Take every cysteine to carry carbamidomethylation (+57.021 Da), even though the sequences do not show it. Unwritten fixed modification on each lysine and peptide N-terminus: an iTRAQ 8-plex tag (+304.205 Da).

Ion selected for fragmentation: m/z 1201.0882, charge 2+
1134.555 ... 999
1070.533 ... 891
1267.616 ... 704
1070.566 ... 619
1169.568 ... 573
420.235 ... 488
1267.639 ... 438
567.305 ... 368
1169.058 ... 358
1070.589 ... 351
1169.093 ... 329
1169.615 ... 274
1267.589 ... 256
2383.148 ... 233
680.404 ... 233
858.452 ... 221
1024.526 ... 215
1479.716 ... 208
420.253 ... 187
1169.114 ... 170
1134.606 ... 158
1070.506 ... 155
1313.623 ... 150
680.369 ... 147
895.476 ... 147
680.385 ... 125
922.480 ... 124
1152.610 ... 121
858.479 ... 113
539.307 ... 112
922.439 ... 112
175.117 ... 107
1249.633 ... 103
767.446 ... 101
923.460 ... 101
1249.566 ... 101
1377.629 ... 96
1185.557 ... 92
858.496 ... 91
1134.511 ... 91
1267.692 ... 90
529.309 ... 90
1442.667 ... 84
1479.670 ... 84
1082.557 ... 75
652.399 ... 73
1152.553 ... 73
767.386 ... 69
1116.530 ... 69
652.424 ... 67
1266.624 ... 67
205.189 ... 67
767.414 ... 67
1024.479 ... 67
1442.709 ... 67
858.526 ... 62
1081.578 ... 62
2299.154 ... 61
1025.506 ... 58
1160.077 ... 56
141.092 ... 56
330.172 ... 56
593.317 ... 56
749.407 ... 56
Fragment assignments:
m/z 175.117: y1 +R
m/z 593.317: y5
m/z 922.480: y8 +SIE
m/z 1134.555: y10 +PD
m/z 1249.566: y11 +D
m/z 1377.629: y13 +GA
m/z 420.235: b1 +D
m/z 567.305: b2 +F
m/z 680.385: b3 +L
m/z 767.414: b4 +S
m/z 895.476: b5 +Q
m/z 1024.526: b6 +E
m/z 1267.616: b9 +GAD
m/z 1479.670: b11 +PD
m/z 330.172: y3-NH3
m/z 529.309: y5-CH4SO
m/z 1116.530: y10-H2O
m/z 1313.623: y13-CH4SO
m/z 1442.667: y14-CH4SO
m/z 749.407: b4-H2O
m/z 539.307: a2
m/z 652.399: a3
Candidate peptides:
1) DFLSQEGADPDSIEM[Oxidation]VATR (99%)
Calculated mass: 2400.1422 Da
Protein: Laminin subunit beta 2 (LAMB2, A0ABI8ASV9)

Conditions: Source species: Felis catus. The protease here was trypsin. Spectra were acquired on TripleTOF 5600.